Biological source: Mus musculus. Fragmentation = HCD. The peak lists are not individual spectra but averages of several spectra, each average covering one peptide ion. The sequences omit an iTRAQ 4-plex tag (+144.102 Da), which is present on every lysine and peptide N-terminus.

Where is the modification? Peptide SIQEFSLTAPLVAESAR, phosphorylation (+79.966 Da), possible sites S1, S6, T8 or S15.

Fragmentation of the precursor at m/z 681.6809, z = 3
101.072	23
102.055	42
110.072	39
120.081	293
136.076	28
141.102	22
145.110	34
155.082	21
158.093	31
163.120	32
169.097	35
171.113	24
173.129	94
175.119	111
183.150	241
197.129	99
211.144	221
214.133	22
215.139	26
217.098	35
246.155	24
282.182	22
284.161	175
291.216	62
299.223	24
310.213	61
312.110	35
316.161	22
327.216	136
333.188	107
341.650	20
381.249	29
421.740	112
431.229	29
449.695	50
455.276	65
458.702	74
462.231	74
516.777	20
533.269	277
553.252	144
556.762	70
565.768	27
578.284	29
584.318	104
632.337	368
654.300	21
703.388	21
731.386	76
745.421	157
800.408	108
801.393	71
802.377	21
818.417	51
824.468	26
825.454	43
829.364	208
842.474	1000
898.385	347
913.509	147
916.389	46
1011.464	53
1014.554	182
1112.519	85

b1 at 312.110, b3 at 553.252 and b5 at 829.364 will fit S1 but will not fit S6. S1 fits b3 at 553.252, b5 at 829.364 and y10 at 1014.554; the alternative, T8, fails to. Putting the modification on S1 matches y5 at 533.269, y6 at 632.337 and y8 at 842.474; putting it on S15 does not. The peptide is S[Phospho]IQEFSLTAPLVAESAR, with the modification on S1.

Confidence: 99%
What each peak is: {"101.072": "imm(Q)", "102.055": "imm(E)", "120.081": "imm(F)", "141.102": "internal-AP-CO", "145.110": "cleaved tag", "158.093": "y1-NH3", "169.097": "internal-AP", "171.113": "internal-VA", "175.119": "y1", "183.150": "internal-PL-CO", "197.129": "internal-LT-H2O", "211.144": "internal-PL", "215.139": "internal-LT", "246.155": "y2", "282.182": "internal-APL", "310.213": "internal-PLV", "312.110": "b1", "316.161": "y3-NH3", "327.216": "b2-H3PO4", "333.188": "y3", "381.249": "internal-APLV", "421.740": "y8²⁺", "455.276": "b3-H3PO4", "462.231": "y4", "533.269": "y5", "553.252": "b3", "584.318": "b4-H3PO4", "632.337": "y6", "731.386": "b5-H3PO4", "745.421": "y7", "818.417": "b6-H3PO4", "824.468": "y8-H2O", "825.454": "y8-NH3", "829.364": "b5", "842.474": "y8", "898.385": "b6-H2O", "913.509": "y9", "916.389": "b6", "1011.464": "b7-H2O", "1014.554": "y10", "1112.519": "b8-H2O"}